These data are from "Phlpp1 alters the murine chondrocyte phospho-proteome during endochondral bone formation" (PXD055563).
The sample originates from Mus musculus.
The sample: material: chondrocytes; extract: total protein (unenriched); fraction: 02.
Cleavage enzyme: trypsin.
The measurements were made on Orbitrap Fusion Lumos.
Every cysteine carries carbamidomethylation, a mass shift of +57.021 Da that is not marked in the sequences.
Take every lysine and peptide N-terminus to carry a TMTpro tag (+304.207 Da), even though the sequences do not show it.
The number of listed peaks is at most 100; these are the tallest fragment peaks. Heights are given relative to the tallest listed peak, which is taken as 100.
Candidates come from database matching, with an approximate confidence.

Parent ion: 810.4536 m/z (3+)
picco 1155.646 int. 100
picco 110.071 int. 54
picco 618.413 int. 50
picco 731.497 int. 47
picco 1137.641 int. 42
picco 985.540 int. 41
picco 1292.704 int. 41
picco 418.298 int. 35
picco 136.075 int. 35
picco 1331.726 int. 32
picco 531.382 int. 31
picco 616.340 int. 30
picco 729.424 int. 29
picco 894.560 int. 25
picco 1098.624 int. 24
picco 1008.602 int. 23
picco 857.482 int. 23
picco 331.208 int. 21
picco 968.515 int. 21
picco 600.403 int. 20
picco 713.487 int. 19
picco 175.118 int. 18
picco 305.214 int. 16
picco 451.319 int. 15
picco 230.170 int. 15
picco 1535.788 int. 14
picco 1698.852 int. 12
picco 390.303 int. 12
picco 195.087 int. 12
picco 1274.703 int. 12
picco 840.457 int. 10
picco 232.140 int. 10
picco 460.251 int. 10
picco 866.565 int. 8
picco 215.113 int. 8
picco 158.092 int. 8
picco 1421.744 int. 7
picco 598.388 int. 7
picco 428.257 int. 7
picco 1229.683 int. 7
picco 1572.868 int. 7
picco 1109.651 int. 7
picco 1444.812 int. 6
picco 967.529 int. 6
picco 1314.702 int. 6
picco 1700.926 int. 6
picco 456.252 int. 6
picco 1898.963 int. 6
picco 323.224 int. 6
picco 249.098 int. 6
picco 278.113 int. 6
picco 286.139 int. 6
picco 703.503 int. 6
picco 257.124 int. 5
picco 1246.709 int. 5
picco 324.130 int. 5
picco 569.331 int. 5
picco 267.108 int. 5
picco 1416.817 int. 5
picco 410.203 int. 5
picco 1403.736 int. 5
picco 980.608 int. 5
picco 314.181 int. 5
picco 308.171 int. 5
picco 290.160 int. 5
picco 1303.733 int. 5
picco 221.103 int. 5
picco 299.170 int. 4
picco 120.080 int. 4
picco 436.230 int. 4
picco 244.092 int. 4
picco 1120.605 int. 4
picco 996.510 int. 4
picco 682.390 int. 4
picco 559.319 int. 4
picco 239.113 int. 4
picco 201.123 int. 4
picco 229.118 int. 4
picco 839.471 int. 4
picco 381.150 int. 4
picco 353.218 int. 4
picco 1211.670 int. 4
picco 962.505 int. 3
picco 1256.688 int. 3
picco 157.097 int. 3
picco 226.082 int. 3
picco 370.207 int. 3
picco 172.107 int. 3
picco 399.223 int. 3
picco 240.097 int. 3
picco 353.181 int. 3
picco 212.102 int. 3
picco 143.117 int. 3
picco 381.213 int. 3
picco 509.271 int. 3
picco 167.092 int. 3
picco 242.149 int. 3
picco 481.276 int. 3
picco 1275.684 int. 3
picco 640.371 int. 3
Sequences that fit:
* LLSLYNEHGIQQLGVEVGR | very strong
Elemental formula: C102[13C]7H178N28[15N]2O32 | Monoisotopic mass: 2428.3399 Da | Measured neutral mass: 2428.339 Da | Specificity: one end was not made by the enzyme | Residues the ladder does not order: none
Assigned peaks:
  110.071 imm H
  136.075 imm Y
  157.097 internal-GV
  158.092 y(1)-NH3
  167.092 internal-HG-CO
  175.118 y(1)
  195.087 internal-HG
  201.123 internal-LS
  215.113 y(2)-NH3
  226.082 internal-NE-H2O
  229.118 internal-VE
  232.140 y(2)
  239.113 internal-EH-CO
  242.149 internal-IQ
  244.092 internal-NE
  249.098 internal-EH-H2O
  257.124 internal-QQ
  267.108 internal-EH
  278.113 internal-YN
  286.139 internal-GVE
  299.170 internal-GIQ
  305.214 cleaved tag
  308.171 internal-HGI
  314.181 y(3)-NH3
  324.130 internal-EHG
  331.208 y(3)
  370.207 internal-IQQ
  381.150 internal-NEH
  390.303 a(1)
  399.223 internal-LGVE
  418.298 b(1)
  436.230 internal-HGIQ
  460.251 y(4)
  531.382 b(2)
  559.319 y(5)
  600.403 b(3)-H2O
  616.340 y(6)
  618.413 b(3)
  703.503 a(4)
  713.487 b(4)-H2O
  729.424 y(7)
  731.497 b(4)
  839.471 y(8)-H2O
  840.457 y(8)-NH3
  857.482 y(8)
  866.565 a(5)
  894.560 b(5)
  967.529 y(9)-H2O
  968.515 y(9)-NH3
  980.608 a(6)
  985.540 y(9)
  1008.602 b(6)
  1098.624 y(10)
  1109.651 a(7)
  1137.641 b(7)
  1155.646 y(11)
  1246.709 a(8)
  1256.688 b(8)-H2O
  1274.703 b(8)
  1275.684 y(12)-NH3
  1292.704 y(12)
  1303.733 a(9)
  1314.702 b(9)-NH3
  1331.726 b(9)
  1403.736 y(13)-H2O
  1416.817 a(10)
  1421.744 y(13)
  1444.812 b(10)
  1535.788 y(14)
  1572.868 b(11)
  1698.852 y(15)
  1700.926 b(12)
  1898.963 y(17)